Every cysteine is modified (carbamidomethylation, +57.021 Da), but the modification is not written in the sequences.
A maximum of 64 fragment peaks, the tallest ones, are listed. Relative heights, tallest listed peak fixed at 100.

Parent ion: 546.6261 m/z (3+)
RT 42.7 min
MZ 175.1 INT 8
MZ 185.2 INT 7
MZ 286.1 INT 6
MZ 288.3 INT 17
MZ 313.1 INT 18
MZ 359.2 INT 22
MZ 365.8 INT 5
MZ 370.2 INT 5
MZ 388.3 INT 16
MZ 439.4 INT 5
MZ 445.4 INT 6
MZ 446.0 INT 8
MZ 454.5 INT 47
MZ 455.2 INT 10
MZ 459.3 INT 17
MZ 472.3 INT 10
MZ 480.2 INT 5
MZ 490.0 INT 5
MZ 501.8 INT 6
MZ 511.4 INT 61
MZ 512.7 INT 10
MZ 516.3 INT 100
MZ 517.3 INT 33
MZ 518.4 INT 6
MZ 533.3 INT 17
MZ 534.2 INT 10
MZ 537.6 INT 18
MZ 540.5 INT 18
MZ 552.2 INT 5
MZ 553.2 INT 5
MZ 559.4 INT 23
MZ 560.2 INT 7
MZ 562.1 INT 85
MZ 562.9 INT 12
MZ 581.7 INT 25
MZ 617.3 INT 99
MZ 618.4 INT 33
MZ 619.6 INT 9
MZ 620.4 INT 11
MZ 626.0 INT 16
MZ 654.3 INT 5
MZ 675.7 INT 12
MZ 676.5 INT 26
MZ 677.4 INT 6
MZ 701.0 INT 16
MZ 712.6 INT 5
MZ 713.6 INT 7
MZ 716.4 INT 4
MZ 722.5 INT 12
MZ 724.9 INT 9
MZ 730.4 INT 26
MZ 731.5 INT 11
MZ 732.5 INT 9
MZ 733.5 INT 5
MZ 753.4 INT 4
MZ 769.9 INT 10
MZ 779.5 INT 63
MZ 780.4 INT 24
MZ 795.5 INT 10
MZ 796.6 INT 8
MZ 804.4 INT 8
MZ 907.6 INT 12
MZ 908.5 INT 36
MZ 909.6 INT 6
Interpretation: HAESLGAELITGANVR
Confidence: high, 90%
Molecular formula: C69H116N22O24
Monoisotopic mass: 1636.8533 Da
Precursor mass error: +1.9 ppm
Explained intensity: 53%
Backbone bonds with an ion: 7 of 15
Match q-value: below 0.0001
Protein match: Drug:proton antiporter (L860_00905, A0A9X5LUP1)
Residues: 120-135
Matched peaks:
y5	516.3
y6	617.3
b11²⁺	562.1
b10²⁺	511.4
b9²⁺	454.5
b9	908.5
y6+i	618.4
y5+i	517.3
y7	730.4
y4	459.3
y3	388.3
b13²⁺	626.0
y7+i	731.5
b8	795.5
y1	175.1
b9+i	909.6
y7²⁺	365.8
y3-H2O	370.2

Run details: Sample organism: Cutibacterium granulosum DSM 20700. Digestion enzyme: trypsin. Measured on Orbitrap Fusion Lumos (CID). MS2 resolution: low (0.5 m/z tolerance).